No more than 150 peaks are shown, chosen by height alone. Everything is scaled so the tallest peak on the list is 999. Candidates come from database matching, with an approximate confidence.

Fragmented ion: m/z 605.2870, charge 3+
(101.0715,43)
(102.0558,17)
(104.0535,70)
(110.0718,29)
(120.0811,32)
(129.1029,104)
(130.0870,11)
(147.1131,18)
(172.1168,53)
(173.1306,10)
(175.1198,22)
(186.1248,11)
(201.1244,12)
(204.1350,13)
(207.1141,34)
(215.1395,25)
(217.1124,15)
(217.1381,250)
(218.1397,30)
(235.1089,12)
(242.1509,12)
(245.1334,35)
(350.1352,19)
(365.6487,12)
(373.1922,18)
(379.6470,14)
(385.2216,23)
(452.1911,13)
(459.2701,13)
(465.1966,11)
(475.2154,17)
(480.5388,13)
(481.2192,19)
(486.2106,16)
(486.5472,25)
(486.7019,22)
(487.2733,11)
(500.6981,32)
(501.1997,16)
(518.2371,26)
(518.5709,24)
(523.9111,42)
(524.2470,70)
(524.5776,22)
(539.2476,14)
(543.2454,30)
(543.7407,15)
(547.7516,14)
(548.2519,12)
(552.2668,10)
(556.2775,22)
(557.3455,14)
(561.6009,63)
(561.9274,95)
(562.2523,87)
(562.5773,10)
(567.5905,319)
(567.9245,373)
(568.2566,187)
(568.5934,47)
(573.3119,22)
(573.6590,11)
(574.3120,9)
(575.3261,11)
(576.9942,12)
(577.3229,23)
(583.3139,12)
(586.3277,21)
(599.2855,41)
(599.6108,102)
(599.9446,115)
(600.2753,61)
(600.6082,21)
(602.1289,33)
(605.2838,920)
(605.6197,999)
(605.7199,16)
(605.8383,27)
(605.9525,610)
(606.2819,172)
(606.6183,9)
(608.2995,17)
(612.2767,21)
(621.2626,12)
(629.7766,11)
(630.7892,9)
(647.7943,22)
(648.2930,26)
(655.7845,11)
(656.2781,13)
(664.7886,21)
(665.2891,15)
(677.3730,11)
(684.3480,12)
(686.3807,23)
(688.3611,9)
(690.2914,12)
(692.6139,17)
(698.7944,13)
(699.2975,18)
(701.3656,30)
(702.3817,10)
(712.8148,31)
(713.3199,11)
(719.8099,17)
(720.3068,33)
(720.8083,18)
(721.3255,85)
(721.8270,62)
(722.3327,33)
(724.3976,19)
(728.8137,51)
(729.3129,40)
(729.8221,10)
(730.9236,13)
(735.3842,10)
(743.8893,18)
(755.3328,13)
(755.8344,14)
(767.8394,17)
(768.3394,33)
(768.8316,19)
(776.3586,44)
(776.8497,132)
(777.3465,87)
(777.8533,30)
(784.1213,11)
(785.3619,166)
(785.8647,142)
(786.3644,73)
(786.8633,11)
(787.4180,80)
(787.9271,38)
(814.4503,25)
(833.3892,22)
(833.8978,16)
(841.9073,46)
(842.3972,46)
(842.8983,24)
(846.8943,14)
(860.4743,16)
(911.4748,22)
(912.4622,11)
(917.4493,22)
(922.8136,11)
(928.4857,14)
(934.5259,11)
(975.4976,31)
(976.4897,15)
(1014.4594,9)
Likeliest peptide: MIQFAEQNLQNGNRL + a calcium ion in place of two protons (+37.947 Da) (site open)
Confidence: 90%
Lower-ranked matches: none
Precursor neutral mass: 1812.839 Da
Annotation: 101.07 = Q immonium; 104.05 = M immonium; 120.08 = F immonium; 217.14 = a2; 218.14 = a2 M+1; 245.13 = b2; 373.19 = b3; 385.22 = y3-17; 459.27 = y4; 481.22 = y12(3+); 523.91 = y13(3+); 524.25 = y13(3+) M+1; 524.58 = y13(3+) M+2; 556.28 = y5-17; 561.60 = y14(3+); 573.31 = y5; 574.31 = y5 M+1; 599.29 = p-18(3+); 599.61 = p-17(3+); 599.94 = p-17(3+) M+1; 600.28 = p-17(3+) M+2; 600.61 = p-17(3+) M+3; 605.28 = p(3+); 605.62 = p(3+) M+1; 605.95 = p(3+) M+2; 606.28 = p(3+) M+3; 612.28 = y10(2+); 647.79 = y11(2+); 648.29 = y11(2+) M+1; 684.35 = y6-17; 701.37 = y6; 712.81 = y12-17(2+); 713.32 = y12-17(2+) M+1; 721.33 = y12(2+); 721.83 = y12(2+) M+1; 722.33 = y12(2+) M+2; 776.36 = y13-18(2+); 776.85 = y13-17(2+); 777.35 = y13-17(2+) M+1; 777.85 = y13-17(2+) M+2; 785.36 = y13(2+); 785.86 = y13(2+) M+1; 786.36 = y13(2+) M+2; 786.86 = y13(2+) M+3; 814.45 = y7; 833.39 = y14-17(2+); 833.90 = y14-17(2+) M+1; 841.91 = y14(2+); 911.47 = y8-17; 928.49 = y8

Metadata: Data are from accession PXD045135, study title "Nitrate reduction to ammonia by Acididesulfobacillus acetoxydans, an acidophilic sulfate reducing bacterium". The sample was prepared from Acididesulfobacillus acetoxydans. The sample: strain: DSM 29876; material: cells; medium: anoxic basal medium with glycerol and yeast extract; time: mid-exponential phase; treatment: sulfate as electron acceptor (20 mM sulfate). Digest: trypsin. Fragmentation: HCD; instrument: Orbitrap Exploris 480.